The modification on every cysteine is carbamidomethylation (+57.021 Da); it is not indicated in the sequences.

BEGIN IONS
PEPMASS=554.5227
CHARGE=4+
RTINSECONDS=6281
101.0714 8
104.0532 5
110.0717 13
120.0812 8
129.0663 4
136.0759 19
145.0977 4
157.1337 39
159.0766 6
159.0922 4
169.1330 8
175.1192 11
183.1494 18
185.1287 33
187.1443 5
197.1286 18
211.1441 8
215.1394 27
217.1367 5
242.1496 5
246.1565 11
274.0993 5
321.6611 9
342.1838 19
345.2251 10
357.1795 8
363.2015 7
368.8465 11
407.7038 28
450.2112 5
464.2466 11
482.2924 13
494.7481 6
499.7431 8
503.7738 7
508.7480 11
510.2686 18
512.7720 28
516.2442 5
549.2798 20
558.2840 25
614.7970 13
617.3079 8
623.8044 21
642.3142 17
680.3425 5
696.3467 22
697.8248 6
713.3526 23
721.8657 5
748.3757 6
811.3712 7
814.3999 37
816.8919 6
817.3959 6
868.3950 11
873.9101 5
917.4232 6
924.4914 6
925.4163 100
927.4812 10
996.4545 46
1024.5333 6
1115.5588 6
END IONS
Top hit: SHHVVMITGDNPLTACHVAR
Estimated confidence: highly likely
Chemical formula: C93H151N31O28S2; Monoisotopic mass: 2214.0786 Da; Peptide ends: one end was not made by the enzyme; Residues the ladder does not order: S1-N11, C16-H17
Annotation: immonium M 104.05; immonium H 110.07; y1 175.12; y2 246.16; y5++ 321.66; y9+++ 342.18; y3 345.23; y6++ 357.18; y7++ 407.70; y8++ 464.25; y9++ 512.77; y5 642.31; y13-NH3++ 697.82; y6 713.35; y7 814.40; y8 927.48; y9 1024.53

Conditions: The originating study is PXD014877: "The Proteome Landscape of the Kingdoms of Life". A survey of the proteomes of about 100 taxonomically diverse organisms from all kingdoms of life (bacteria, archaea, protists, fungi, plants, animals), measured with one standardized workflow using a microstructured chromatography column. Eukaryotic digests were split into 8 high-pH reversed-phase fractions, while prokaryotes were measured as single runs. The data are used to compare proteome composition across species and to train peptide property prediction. Sample details: organism: Gallus gallus; fraction: high-pH fraction 7. The peptides come from proteins digested with trypsin. These are HCD spectra acquired on Q Exactive.